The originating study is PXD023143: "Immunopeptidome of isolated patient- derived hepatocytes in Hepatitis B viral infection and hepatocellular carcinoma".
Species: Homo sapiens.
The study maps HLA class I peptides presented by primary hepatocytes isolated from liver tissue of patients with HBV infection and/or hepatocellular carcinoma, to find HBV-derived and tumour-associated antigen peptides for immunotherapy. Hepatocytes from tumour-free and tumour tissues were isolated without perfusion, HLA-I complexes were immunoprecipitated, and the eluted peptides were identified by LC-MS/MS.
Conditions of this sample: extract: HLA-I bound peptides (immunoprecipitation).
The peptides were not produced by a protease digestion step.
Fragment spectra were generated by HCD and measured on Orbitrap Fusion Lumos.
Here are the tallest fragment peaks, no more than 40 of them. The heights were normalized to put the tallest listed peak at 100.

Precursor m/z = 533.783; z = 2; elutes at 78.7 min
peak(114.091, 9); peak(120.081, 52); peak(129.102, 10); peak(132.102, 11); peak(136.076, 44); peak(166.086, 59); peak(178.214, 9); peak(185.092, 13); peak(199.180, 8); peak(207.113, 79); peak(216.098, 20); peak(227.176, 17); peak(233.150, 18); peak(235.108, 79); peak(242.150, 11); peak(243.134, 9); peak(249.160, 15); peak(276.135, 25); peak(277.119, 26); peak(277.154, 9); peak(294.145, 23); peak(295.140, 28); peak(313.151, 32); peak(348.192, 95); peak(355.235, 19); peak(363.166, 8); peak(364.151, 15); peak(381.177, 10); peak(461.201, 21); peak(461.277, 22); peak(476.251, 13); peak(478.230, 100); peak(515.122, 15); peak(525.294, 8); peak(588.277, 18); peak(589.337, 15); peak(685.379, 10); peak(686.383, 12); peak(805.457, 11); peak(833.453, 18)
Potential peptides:
1) AYLLQPSQF, probability 99%
Elemental formula: C51H75N11O14
Calculated monoisotopic mass: 1065.5495 Da
Intensity explained: 86%
Bonds covered: 7 of 8
Organism: Homo sapiens
Measured neutral mass: 1065.551 Da
Peaks accounted for: 120.081 = imm F, 136.076 = imm Y, 166.086 = y(1), 185.092 = int(PS), 199.180 = int(LL-CO), 207.113 = a(2), 216.098 = int(SQ), 227.176 = int(LL), 235.108 = b(2), 242.150 = int(LQ), 249.160 = int(YL-CO), 276.135 = y(2)-H2O, 277.119 = y(2)-NH3, 277.154 = int(YL), 294.145 = y(2), 295.140 = int(QPS-H2O), 313.151 = int(QPS), 348.192 = b(3), 355.235 = int(LLQ), 363.166 = y(3)-H2O, 364.151 = y(3)-NH3, 381.177 = y(3), 461.201 = y(4)-NH3, 461.277 = b(4), 478.230 = y(4), 588.277 = y(5)-H2O, 589.337 = b(5), 686.383 = b(6)